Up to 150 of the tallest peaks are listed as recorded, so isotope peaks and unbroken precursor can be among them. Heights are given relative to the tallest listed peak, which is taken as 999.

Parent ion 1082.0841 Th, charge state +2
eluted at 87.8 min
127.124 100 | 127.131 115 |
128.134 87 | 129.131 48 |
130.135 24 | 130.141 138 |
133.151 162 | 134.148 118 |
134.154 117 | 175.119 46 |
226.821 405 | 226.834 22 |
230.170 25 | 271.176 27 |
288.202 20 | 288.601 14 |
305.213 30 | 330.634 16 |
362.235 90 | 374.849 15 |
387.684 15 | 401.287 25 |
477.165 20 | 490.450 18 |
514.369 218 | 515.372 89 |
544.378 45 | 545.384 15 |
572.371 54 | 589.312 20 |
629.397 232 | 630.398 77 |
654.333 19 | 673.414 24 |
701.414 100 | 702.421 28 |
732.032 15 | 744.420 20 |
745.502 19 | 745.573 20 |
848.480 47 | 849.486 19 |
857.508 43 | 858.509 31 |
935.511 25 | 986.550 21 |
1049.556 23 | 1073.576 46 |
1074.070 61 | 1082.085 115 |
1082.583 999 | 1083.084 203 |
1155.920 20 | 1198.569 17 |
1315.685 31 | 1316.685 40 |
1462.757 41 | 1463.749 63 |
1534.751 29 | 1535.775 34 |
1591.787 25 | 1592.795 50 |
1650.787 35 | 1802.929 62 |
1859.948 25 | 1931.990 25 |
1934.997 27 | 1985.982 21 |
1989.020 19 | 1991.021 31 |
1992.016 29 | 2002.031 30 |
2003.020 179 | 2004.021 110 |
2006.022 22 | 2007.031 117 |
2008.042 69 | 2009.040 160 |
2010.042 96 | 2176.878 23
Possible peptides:
1. [TMTpro]-GPIEFSNQELDDLIIR 99%
Mods: a TMTpro tag on the N-terminus | Molecular formula: C90[13C]7H156N22[15N]2O31 | Theoretical neutral mass: 2162.1544 Da | Precursor mass error: -0.3 ppm | Share of listed intensity explained: 47% | Bonds covered: 14 of 15 | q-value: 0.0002 | Measured neutral mass: 2162.154 Da
Annotation:
tag reporter: 127.12
tag reporter: 127.13
tag reporter: 128.13
tag reporter: 129.13
tag reporter: 130.14
tag reporter: 130.14
tag reporter: 133.15
tag reporter: 134.15
tag reporter: 134.15
y(1)+: 175.12
y(2)-NH3+: 271.18
y(2)+: 288.20
whole tag: 305.21
b(1)+: 362.24
y(3)+: 401.29
y(4)+: 514.37
y(4)+ isotope: 515.37
a(3)+: 544.38
a(3)+ isotope: 545.38
b(3)+: 572.37
y(5)+: 629.40
y(5)+ isotope: 630.40
a(4)+: 673.41
b(4)+: 701.41
b(4)+ isotope: 702.42
y(6)+: 744.42
b(5)+: 848.48
b(5)+ isotope: 849.49
y(7)+: 857.51
y(7)+ isotope: 858.51
b(6)+: 935.51
y(8)+: 986.55
b(7)+: 1049.56
prec-NH3++: 1073.58
prec-NH3++ isotope: 1074.07
prec++: 1082.09
y(11)+: 1315.69
y(11)+ isotope: 1316.69
y(12)+: 1462.76
y(12)+ isotope: 1463.75
b(11)+: 1534.75
y(13)+: 1591.79

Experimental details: Proteins were subjected to digestion with trypsin. Mass spectrometer: Orbitrap Fusion Lumos.